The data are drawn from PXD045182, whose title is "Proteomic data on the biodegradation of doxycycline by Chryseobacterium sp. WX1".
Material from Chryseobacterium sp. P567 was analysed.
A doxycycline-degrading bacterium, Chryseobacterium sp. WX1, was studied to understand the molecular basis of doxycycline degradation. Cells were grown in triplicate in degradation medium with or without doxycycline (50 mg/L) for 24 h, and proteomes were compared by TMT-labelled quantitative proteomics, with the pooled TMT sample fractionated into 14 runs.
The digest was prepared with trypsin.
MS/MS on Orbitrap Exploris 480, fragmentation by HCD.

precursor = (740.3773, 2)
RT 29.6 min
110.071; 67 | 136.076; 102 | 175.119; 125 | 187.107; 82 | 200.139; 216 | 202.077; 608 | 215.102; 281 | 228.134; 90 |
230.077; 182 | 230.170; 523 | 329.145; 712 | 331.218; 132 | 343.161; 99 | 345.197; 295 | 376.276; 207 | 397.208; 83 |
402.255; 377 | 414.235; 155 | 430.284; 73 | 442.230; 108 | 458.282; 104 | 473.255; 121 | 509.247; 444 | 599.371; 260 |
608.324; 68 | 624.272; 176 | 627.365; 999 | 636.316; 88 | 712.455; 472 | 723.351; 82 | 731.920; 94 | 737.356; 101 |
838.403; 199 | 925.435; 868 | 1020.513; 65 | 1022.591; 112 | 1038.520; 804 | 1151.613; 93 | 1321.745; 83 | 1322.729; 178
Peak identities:
175.119 y1
509.247 y4
624.272 y5
737.356 y6
838.403 y7
925.435 y8
1038.520 y9
1151.613 y10
215.102 b2
329.145 b3
442.230 b4
1020.513 y9-H2O
187.107 a2
414.235 a4
200.139 internal NI-CO
228.134 internal NI
230.077 internal DN
343.161 internal DNI
136.076 immonium Y
Best match: VDNIISTIDYNGR (confidence 0.99)
Modifications: none; Molecular formula: C63H102N18O23; Calculated monoisotopic mass: 1478.7365 Da; Share of listed intensity explained: 49%; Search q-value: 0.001